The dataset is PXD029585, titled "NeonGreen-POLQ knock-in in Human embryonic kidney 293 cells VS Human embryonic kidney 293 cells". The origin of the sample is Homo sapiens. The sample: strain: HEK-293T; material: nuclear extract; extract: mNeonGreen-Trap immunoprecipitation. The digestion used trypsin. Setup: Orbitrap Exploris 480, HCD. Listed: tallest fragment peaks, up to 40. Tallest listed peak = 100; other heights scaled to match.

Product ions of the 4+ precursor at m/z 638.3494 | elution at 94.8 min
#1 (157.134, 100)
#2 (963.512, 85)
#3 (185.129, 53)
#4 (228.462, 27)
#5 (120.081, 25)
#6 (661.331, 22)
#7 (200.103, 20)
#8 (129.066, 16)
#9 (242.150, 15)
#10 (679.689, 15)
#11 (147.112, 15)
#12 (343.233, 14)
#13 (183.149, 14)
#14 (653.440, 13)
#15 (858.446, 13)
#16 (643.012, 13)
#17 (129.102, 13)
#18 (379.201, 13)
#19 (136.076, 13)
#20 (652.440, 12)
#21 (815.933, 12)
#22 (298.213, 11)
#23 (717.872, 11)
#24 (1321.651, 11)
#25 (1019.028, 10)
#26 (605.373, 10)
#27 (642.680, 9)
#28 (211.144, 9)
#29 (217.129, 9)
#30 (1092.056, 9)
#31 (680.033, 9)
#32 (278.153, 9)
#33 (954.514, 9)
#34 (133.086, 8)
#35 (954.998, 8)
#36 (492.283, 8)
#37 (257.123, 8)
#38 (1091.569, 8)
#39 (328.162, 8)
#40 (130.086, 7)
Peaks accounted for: {"147.112": "y1+", "278.153": "y2+", "379.201": "y3+", "492.283": "y4+", "605.373": "y5+", "858.446": "y14++", "963.512": "y16++", "642.680": "y16+++", "1091.569": "y19++", "185.129": "b2+", "298.213": "b3+", "129.102": "y1-H2O+", "130.086": "y1-NH3+", "954.514": "y16-H2O++", "954.998": "y16-NH3++", "1019.028": "y17-NH3++", "157.134": "a2+", "129.066": "int AG", "183.149": "int PI-CO", "200.103": "int AQ", "211.144": "int PI", "242.150": "int LAG", "257.123": "int GAQ", "328.162": "int AGAQ", "643.012": "y16+++ isotope"}
Top hit: AILAGAQPIEEMRHTIVDILTMK
Confidence: fairly confident, 90%
Next best: none in contention
Modified residues: none; Molecular formula: C112H192N30O33S2; Calculated monoisotopic mass: 2549.3710 Da; Precursor error: -1.0 ppm; Explained intensity: 70%; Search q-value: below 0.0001; Protein match: Cytoskeleton-associated protein 2 (CKAP2, Q8WWK9); Location: 487-509